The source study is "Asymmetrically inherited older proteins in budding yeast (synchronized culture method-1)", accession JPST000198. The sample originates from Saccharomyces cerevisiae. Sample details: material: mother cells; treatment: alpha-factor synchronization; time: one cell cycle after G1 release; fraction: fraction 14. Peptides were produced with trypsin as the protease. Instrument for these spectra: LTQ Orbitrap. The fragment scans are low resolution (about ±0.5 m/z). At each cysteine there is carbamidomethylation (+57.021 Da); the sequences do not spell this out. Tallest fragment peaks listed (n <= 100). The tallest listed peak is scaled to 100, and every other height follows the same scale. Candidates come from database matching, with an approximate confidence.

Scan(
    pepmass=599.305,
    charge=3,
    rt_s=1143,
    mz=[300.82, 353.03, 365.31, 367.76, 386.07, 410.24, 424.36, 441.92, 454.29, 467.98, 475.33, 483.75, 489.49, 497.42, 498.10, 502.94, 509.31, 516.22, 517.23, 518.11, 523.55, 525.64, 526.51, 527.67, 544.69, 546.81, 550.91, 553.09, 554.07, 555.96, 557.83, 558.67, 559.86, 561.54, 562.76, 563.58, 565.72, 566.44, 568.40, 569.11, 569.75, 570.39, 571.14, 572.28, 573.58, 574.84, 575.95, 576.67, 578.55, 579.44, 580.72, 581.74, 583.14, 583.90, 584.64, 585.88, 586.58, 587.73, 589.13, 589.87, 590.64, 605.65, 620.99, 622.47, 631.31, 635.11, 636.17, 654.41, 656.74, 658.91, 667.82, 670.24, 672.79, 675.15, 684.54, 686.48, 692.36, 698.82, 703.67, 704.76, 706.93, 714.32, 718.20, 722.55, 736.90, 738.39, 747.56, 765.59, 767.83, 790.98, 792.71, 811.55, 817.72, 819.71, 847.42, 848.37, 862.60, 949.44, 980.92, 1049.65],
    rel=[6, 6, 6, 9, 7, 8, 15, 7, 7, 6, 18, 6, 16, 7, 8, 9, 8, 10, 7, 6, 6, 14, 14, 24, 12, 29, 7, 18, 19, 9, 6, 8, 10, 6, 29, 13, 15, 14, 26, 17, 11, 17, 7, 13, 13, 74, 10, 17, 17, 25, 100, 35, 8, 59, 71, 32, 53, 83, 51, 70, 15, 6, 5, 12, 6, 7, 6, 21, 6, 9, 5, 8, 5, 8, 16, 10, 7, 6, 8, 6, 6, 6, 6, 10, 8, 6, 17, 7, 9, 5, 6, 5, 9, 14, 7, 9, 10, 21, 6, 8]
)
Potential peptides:
1. TGGHRPQISDEEVSKR (confidence 50%)
2. TGGHRPQLSDEEVSKR (confidence 50%)
I/L variants: identical fragment masses.
Ions assigned under the best match: b4 (353.03); b7++ (367.76); b8++ (424.36); b9++ (467.98); y8++ (475.33); y4 (489.49); b5 (509.31); b10++ (525.64); b11++ (589.87); b12++ (654.41); y12++ (722.55); b14++ or y6 (747.56); y13++ (790.98); y14++ (819.71); b8 (847.42); y7 (862.60); y8 (949.44); b10 (1049.65)